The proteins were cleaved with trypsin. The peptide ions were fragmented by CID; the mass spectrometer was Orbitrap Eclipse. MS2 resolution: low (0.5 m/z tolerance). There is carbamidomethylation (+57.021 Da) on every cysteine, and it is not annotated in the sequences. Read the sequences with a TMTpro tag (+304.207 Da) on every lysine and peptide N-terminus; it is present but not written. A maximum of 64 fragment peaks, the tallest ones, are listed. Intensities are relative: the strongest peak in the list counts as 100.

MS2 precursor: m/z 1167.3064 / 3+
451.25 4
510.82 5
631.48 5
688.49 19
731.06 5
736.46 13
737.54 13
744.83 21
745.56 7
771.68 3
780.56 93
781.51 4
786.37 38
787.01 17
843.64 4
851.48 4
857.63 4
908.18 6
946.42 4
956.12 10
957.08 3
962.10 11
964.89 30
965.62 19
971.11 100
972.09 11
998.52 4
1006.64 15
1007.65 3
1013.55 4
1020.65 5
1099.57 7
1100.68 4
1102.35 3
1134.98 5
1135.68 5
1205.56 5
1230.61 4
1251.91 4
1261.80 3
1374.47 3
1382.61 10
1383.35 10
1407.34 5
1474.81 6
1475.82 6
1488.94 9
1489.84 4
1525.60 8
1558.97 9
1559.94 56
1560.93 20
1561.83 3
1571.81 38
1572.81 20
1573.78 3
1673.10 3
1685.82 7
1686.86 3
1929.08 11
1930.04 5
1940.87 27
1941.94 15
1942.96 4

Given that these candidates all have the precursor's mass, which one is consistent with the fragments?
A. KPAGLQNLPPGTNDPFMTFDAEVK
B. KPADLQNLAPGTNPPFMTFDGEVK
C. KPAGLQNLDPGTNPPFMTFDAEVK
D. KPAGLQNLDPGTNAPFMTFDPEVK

It's B: KPADLQNLAPGTNPPFMTFDGEVK.

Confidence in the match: secure
Labelled peaks: y1 451.25, b4^2 510.82, b6^2 631.48, b7^2 688.49, y4 736.46, b8^2 744.83, b9^2 780.56, y11^2 786.37, y12^2 843.64, y5 851.48, b11^2 857.63, b12^2 908.18, b13-H2O^2 956.12, y15-H2O^2 962.10, b13^2 964.89, y15^2 971.11, y6 998.52, y16^2 1006.64, b14^2 1013.55, b4 1020.65, y7 1099.57, y7 M+1 1100.68, b16^2 1135.68, y8 1230.61, b18^2 1251.91, b6 1261.80, b20^2 or y23^2 1382.61, y10 1474.81, b22^2 1475.82, b8 1488.94, b8 M+1 1489.84, b23^2 1525.60, b9 1559.94, b9 M+1 1560.93, y11 1571.81, y11 M+1 1572.81, y12 1685.82, y12 M+1 1686.86, b13 1929.08, b13 M+1 1930.04, y15 1940.87, y15 M+1 1941.94